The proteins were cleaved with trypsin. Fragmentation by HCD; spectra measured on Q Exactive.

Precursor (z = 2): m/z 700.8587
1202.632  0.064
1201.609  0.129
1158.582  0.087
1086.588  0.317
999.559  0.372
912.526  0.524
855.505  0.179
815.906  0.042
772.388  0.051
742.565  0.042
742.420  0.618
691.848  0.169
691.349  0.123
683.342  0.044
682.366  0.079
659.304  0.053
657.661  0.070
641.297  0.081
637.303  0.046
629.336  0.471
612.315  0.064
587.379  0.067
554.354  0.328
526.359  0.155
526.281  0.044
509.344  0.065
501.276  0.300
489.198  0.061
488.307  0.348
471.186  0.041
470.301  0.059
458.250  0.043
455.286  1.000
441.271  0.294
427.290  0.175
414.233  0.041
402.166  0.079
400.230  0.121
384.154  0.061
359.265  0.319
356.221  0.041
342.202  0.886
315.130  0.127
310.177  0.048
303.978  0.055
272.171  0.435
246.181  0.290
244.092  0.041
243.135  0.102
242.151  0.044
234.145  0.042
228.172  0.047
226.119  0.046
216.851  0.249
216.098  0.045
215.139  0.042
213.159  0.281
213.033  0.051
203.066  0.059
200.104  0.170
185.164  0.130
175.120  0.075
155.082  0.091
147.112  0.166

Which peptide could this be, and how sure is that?
GAADSSGLLQTQPR (prob. 0.99)

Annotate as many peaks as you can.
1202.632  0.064 [unassigned]
1201.609  0.129 [y11+]
1158.582  0.087 [unassigned]
1086.588  0.317 [y10+]
999.559  0.372 [y9+]
912.526  0.524 [y8+]
855.505  0.179 [y7+]
815.906  0.042 [unassigned]
772.388  0.051 [b9+]
742.565  0.042 [unassigned]
742.420  0.618 [y6+]
691.848  0.169 [p-H2O++]
691.349  0.123 [unassigned]
683.342  0.044 [unassigned]
682.366  0.079 [unassigned]
659.304  0.053 [b8+]
657.661  0.070 [unassigned]
641.297  0.081 [b8-H2O+]
637.303  0.046 [unassigned]
629.336  0.471 [y5+]
612.315  0.064 [y5-NH3+]
587.379  0.067 [unassigned]
554.354  0.328 [unassigned]
526.359  0.155 [unassigned]
526.281  0.044 [unassigned]
509.344  0.065 [unassigned]
501.276  0.300 [y4+]
489.198  0.061 [b6+]
488.307  0.348 [unassigned]
471.186  0.041 [b6-H2O+]
470.301  0.059 [unassigned]
458.250  0.043 [unassigned]
455.286  1.000 [unassigned]
441.271  0.294 [unassigned]
427.290  0.175 [unassigned]
414.233  0.041 [unassigned]
402.166  0.079 [b5+]
400.230  0.121 [y3+]
384.154  0.061 [b5-H2O+]
359.265  0.319 [unassigned]
356.221  0.041 [unassigned]
342.202  0.886 [unassigned]
315.130  0.127 [b4+]
310.177  0.048 [unassigned]
303.978  0.055 [unassigned]
272.171  0.435 [y2+]
246.181  0.290 [unassigned]
244.092  0.041 [unassigned]
243.135  0.102 [unassigned]
242.151  0.044 [int. LQ]
234.145  0.042 [unassigned]
228.172  0.047 [unassigned]
226.119  0.046 [int. QP]
216.851  0.249 [unassigned]
216.098  0.045 [unassigned]
215.139  0.042 [unassigned]
213.159  0.281 [unassigned]
213.033  0.051 [unassigned]
203.066  0.059 [int. DS]
200.104  0.170 [b3+]
185.164  0.130 [unassigned]
175.120  0.075 [y1+]
155.082  0.091 [unassigned]
147.112  0.166 [unassigned]

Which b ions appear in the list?
b3, b4, b5, b6, b8 and b9.